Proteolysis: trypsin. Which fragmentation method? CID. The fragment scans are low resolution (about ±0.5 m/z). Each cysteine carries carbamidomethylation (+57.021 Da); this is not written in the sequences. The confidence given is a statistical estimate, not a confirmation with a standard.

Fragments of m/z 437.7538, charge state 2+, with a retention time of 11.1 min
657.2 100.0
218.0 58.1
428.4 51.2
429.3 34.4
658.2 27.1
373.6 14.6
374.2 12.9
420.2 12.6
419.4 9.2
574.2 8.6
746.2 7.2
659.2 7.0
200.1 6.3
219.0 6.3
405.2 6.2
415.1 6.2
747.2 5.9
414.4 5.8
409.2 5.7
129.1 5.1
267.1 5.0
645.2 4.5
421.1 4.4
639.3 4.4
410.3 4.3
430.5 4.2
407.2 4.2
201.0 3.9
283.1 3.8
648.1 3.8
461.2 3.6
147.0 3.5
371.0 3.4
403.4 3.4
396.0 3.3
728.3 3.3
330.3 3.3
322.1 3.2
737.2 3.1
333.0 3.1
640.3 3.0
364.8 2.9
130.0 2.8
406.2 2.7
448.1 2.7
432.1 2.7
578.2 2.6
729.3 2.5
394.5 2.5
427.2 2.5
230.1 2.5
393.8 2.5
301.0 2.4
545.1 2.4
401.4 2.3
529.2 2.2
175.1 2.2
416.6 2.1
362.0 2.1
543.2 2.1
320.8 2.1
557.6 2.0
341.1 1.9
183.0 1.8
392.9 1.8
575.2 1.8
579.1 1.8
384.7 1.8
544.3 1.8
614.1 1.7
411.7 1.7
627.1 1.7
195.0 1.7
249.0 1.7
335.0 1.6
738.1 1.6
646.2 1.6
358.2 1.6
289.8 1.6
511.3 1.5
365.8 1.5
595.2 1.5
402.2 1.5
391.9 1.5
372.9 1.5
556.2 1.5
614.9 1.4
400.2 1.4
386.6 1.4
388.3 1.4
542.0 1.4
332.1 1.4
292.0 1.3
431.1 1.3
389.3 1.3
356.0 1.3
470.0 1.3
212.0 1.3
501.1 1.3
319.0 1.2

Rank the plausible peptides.
GATAIKDAK
Conf.: confident
Could also be: none found

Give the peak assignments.
147.0 -> y1; 200.1 -> y2-H2O; 218.0 -> y2; 230.1 -> b3; 283.1 -> b4-H2O; 301.0 -> b4; 333.0 -> y3; 373.6 -> y7++; 396.0 -> b5-H2O; 428.4 -> parent-H2O++; 461.2 -> y4; 574.2 -> y5; 575.2 -> y5 isotope; 639.3 -> b7-H2O; 645.2 -> y6; 646.2 -> y6 isotope; 657.2 -> b7; 658.2 -> b7 isotope; 746.2 -> y7